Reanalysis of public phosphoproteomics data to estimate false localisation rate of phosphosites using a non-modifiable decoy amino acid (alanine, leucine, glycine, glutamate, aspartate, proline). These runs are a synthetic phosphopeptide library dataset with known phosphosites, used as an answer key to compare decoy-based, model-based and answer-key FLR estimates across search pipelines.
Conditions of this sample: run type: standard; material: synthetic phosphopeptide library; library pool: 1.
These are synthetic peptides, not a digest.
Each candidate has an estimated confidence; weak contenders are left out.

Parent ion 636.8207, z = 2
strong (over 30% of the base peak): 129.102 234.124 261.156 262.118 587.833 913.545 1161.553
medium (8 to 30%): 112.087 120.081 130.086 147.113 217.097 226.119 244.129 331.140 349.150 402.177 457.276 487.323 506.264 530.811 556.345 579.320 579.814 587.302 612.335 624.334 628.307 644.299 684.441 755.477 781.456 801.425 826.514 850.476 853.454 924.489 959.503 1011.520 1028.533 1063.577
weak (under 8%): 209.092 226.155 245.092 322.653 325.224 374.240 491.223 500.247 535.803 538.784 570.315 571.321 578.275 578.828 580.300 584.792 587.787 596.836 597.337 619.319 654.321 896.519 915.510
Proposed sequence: NFSAAKS[Phospho]LLNK, probability 0.99
Elemental formula: C53H90N15O19P; Calculated monoisotopic mass: 1271.6275 Da; Precursor error: -0.5 ppm; Explained intensity: 64%; Cleavages seen: 9 of 10; Measured neutral mass: 1271.627 Da
Matched peaks:
- 587.833: p-H3PO4++
- 234.124: a2
- 129.102: y1-H2O
- 913.545: y9-H3PO4
- 262.118: b2
- 261.156: y2
- 755.477: y7-H3PO4
- 556.345: y5-H3PO4
- 349.150: b3
- 147.113: y1
- 826.514: y8-H3PO4
- 530.811: y10-H3PO4++
- 1011.520: y9
- 331.140: b3-H2O
- 506.264: y9++
- 457.276: y9-H3PO4++
- 120.081: F immonium
- 684.441: y6-H3PO4
- 244.129: y2-NH3
- 853.454: y7
- 628.307: p-NH3++
- 402.177: b4-H2O
- 924.489: y8
- 487.323: y4
- 130.086: y1-NH3
- 801.425: b8-H3PO4
- 374.240: y3
- 619.319: b6
- 491.223: b5
- 654.321: y5
- 245.092: b2-NH3